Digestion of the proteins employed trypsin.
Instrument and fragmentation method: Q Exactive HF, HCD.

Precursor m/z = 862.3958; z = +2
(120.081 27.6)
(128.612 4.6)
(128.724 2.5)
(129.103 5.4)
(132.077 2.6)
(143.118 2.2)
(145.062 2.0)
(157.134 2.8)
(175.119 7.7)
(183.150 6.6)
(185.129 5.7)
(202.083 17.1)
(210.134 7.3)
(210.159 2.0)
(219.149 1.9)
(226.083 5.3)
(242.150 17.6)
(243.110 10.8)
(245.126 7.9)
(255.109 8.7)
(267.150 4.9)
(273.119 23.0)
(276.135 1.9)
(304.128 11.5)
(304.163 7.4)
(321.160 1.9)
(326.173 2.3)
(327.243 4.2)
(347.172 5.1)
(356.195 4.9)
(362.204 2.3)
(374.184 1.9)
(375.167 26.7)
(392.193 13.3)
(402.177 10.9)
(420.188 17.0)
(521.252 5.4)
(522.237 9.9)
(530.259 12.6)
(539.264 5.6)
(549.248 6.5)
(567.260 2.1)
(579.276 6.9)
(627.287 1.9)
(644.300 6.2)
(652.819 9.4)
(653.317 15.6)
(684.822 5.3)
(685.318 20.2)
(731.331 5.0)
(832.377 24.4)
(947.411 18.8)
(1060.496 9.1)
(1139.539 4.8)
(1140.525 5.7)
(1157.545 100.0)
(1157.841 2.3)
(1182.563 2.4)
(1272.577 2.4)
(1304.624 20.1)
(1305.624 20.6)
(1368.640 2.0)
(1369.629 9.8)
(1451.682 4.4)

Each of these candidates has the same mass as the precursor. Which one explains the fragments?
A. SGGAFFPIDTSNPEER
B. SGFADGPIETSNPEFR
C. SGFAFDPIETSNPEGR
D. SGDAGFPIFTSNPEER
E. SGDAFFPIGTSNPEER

A, which is SGGAFFPIDTSNPEER.

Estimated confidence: 0.99
Fragment ions:
| m/z | ion |
|---|---|
| 1157.545 | y10 |
| 120.081 | imm(F) |
| 832.377 | y7 |
| 273.119 | b4 |
| 1305.624 | y11 isotope |
| 1304.624 | y11 |
| 947.411 | y8 |
| 202.083 | b3 |
| 420.188 | b5 |
| 392.193 | a5 |
| 530.259 | y4 |
| 402.177 | b5-H2O |
| 522.237 | y9-NH3++ |
| 652.819 | y11++ |
| 1060.496 | y9 |
| 255.109 | b4-H2O |
| 245.126 | a4 |
| 175.119 | y1 |
| 304.163 | y2 |
| 579.276 | y10++ |
| 549.248 | b6-H2O |
| 644.300 | y5 |
| 1140.525 | y10-NH3 |
| 539.264 | a6 |
| 731.331 | y6 |
| 1139.539 | y10-H2O |
| 1451.682 | y12 |
| 326.173 | int. PID |
| 567.260 | b6 |
| 145.062 | b2 |
| 276.135 | int. GAF |